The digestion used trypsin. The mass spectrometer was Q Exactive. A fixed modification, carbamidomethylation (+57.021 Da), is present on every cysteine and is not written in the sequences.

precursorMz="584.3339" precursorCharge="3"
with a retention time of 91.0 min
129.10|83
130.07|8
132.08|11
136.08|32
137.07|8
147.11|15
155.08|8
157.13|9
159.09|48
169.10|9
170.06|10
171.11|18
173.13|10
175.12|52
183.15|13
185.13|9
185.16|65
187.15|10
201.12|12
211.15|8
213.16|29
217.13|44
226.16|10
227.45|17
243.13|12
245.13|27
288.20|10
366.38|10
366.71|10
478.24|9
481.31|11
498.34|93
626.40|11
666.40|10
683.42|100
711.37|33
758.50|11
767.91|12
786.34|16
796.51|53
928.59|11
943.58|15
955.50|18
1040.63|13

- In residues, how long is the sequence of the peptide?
  The peptide is 15 residues long.

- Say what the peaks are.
  159.09 = imm(W); 169.10 = internal-PA; 171.11 = internal-LG; 175.12 = y1; 183.15 = internal-PL-CO; 211.15 = internal-PL; 217.13 = internal-PF-CO; 226.16 = internal-PK; 245.13 = internal-PF; 288.20 = y2; 478.24 = b8²⁺; 481.31 = y4-NH3; 498.34 = y4; 626.40 = y5; 666.40 = y6-NH3; 683.42 = y6; 711.37 = b6; 796.51 = y7; 943.58 = y8; 955.50 = b8; 1040.63 = y9

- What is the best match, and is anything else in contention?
  WPKPAMPFLGQPLLR
Certainty: 0.99
Alternatives: nothing close

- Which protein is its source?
  Nucleotidyltransferase family protein (MXAN_2043, Q1DAQ1), residues 21 to 35.